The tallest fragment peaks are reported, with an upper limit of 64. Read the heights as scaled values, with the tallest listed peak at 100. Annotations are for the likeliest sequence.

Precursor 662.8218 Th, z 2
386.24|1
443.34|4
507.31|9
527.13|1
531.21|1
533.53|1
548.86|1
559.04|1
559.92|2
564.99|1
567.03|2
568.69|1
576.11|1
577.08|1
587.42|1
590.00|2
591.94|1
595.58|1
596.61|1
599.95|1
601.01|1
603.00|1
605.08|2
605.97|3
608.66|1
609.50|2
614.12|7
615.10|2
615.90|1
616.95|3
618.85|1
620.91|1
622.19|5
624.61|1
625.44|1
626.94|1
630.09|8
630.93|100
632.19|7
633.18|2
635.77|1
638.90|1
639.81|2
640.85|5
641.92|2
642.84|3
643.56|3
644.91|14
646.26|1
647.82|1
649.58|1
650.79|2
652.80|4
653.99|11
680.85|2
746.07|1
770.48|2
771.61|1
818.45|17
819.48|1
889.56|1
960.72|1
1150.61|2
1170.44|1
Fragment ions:
- 507.31: y4
- 622.19: y5
- 632.19: b4
- 818.45: b6
- 614.12: b4-H2O
- 653.99: precursor-H2O++
- 615.10: b4-H2O 13C
- 633.18: b4 13C
- 819.48: b6 13C
Candidate: [+229.1629]-ATETADAM[+15.9949]NR
Confidence: near certain
Other possibilities: n/a
Modified residues: a TMT 6/10/11-plex tag on the N-terminus and oxidation on M8 | Formula: C49[13C]4H90N15[15N]O21S | Theoretical neutral mass: 1323.6292 Da | Error: -0.1 ppm | Organism: Homo sapiens | Neutral mass: 1323.629 Da

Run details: Material from Homo sapiens was analysed. The sample: fraction: 5. Enzyme used for proteolysis: trypsin. Mass spectrometer: Orbitrap Fusion Lumos. Fragmentation method: CID. The fragment scans are low resolution (about ±0.5 m/z).